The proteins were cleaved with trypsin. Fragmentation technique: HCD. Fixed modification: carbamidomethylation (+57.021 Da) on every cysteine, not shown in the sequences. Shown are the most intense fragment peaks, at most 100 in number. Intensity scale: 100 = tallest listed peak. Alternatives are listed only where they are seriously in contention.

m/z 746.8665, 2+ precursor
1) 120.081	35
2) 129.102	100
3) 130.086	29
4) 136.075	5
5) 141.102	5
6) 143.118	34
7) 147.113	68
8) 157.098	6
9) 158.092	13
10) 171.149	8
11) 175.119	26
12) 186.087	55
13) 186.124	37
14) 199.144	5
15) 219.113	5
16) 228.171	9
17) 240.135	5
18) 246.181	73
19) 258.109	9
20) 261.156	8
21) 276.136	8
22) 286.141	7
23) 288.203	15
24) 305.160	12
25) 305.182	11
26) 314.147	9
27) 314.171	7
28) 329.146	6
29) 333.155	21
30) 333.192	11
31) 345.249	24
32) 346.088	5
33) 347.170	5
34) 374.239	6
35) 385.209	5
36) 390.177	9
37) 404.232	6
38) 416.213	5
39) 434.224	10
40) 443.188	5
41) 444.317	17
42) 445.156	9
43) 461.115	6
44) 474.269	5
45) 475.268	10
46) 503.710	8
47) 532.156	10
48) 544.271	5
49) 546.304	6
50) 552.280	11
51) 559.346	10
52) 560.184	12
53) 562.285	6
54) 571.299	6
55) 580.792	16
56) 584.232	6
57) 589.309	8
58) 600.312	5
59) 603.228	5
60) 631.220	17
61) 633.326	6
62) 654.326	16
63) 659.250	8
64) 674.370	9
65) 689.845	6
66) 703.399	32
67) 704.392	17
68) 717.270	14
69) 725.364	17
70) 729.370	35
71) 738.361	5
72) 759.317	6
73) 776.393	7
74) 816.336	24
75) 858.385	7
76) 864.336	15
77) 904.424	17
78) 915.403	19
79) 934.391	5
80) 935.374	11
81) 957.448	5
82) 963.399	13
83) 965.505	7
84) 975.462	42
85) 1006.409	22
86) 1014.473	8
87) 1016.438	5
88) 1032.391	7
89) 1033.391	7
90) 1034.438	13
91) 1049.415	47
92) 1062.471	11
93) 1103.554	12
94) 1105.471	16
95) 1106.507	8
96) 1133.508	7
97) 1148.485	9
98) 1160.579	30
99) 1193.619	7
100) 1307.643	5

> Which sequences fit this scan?
[Carbamyl]-AAFGKADDDDVVVK
Confidence in the match: 99%

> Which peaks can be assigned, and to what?
120.081 [immonium F], 129.102 [y1-H2O], 130.086 [y1-NH3], 147.113 [y1], 158.092 [a2], 171.149 [internal VV-CO], 186.087 [b2], 186.124 [internal GK], 199.144 [internal VV], 219.113 [internal AF], 228.171 [y2-H2O], 246.181 [y2], 276.136 [internal AFG], 305.160 [a3], 314.171 [internal DVV], 333.155 [b3], 333.192 [internal FGK], 345.249 [y3], 346.088 [internal DDD], 390.177 [b4], 404.232 [internal AFGK], 444.317 [y4], 445.156 [internal DDDV], 461.115 [internal DDDD], 552.280 [y10 2+], 559.346 [y5], 571.299 [b6-H2O], 580.792 [y11 2+], 589.309 [b6], 654.326 [y12 2+], 674.370 [y6], 689.845 [y13 2+], 904.424 [y8], 934.391 [b9], 957.448 [y9-H2O], 975.462 [y9], 1032.391 [b10-NH3], 1033.391 [b10-NH3 isotope], 1049.415 [b10], 1103.554 [y10], 1148.485 [b11], 1160.579 [y11], 1307.643 [y12]

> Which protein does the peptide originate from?
Talin-2 (TLN2, Q9Y4G6), residues 2478 to 2491.

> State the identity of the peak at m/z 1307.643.
m/z 1307.643 is due to y12, that is, the last 12 residues (FGKADDDDVVVK), charge 1+.

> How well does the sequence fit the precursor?
Calculated m/z 746.8675 implies an error of -1.4 ppm.